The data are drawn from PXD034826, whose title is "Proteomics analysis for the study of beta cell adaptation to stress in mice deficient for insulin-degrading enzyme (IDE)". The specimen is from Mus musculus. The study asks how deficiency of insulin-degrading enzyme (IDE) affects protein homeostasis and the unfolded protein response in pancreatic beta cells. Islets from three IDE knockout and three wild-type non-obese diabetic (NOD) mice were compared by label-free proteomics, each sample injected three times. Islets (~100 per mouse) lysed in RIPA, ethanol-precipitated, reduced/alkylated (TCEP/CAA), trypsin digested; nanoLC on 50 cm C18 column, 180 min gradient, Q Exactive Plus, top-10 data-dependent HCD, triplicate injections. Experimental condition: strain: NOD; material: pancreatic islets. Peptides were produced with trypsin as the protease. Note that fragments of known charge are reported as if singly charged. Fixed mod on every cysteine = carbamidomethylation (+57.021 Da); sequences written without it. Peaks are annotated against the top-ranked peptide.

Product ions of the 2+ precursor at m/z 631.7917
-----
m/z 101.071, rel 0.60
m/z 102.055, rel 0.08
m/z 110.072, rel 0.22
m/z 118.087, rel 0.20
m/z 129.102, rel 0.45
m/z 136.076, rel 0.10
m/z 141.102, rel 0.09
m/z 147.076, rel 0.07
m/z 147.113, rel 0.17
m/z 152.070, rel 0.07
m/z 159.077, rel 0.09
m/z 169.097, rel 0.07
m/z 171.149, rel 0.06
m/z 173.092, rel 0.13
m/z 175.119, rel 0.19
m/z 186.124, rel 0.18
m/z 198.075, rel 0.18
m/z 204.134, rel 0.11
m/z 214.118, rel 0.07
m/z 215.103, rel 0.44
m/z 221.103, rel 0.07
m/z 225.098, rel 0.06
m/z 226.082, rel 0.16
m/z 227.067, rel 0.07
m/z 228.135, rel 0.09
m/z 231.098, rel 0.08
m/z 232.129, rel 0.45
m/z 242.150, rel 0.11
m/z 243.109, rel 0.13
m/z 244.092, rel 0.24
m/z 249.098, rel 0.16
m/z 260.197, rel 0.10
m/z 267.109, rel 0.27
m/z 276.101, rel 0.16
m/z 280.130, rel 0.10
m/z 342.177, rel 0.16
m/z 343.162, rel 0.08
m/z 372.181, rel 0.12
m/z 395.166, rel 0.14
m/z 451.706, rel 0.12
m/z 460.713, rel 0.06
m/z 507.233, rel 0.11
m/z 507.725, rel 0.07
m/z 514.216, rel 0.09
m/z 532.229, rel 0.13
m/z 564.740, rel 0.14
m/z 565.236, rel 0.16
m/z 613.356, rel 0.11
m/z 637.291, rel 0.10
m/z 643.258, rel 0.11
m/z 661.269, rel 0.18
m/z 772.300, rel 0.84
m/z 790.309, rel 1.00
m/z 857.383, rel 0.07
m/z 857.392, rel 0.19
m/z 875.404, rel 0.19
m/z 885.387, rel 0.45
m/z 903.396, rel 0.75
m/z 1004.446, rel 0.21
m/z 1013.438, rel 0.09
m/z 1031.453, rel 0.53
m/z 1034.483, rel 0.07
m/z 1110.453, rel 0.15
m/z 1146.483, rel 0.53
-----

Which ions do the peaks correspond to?
118.09 = y1 | 232.13 = y2 | 267.11 = b2 | 395.17 = b3 | 532.23 = b4 | 661.27 = b5 | 790.31 = b6 | 903.40 = b7 | 1031.45 = b8 | 214.12 = y2-H2O | 215.10 = y2-NH3 | 342.18 = y3-H2O | 343.16 = y3-NH3 | 249.10 = b2-H2O | 514.22 = b4-H2O | 643.26 = b5-H2O | 772.30 = b6-H2O | 885.39 = b7-H2O | 1013.44 = b8-H2O | 564.74 = b9-NH3++ | 102.06 = a1 | 875.40 = a7 | 242.15 = internal IQ | 243.11 = internal QN | 101.07 = imm(Q) | 110.07 = imm(H)

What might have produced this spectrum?
EHQHEEIQNV
Match probability: 0.99

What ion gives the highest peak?
The peak at m/z 790.309 is the ion b6, which here means the first 6 residues (EHQHEE), charge 1+.

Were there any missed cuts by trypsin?
Zero.

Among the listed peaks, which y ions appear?
y1 and y2.

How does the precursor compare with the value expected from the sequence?
The m/z calculates to 631.7916, so the error is +0.1 ppm.